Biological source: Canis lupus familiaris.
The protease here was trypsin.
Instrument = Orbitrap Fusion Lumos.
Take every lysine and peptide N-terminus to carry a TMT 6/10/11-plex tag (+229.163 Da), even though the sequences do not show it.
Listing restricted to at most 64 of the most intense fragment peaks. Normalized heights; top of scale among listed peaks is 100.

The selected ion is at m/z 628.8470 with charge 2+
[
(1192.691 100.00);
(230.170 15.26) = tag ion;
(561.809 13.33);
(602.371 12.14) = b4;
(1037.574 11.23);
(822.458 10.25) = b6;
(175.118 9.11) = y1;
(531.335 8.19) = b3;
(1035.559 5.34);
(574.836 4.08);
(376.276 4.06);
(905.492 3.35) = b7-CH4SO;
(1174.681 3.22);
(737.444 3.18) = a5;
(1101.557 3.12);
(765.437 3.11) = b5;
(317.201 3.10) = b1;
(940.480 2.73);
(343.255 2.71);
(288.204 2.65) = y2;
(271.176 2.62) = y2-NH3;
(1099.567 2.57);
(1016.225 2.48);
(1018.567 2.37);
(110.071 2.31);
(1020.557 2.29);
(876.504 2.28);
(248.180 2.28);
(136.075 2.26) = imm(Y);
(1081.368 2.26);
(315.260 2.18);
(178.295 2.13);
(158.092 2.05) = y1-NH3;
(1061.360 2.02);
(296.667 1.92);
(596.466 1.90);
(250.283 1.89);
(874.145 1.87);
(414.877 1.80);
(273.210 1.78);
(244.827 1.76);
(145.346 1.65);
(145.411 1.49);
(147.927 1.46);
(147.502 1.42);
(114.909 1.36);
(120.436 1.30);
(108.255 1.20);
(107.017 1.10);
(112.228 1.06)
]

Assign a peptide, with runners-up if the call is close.
STLAYGM[+15.9949]LR, almost certain

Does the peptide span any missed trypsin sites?
Zero.

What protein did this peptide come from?
tRNA (guanine(6)-N(2))-methyltransferase THUMP3 (THUMPD3, A0A8C0TWU7), residues 306 to 314 (not unique: other genes encoding it, 3).

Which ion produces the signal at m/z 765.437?
The ion observed at m/z 765.437 is b5. It represents the first 5 residues (STLAY), charge 1+.

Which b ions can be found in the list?
b1, b3, b4, b5 and b6.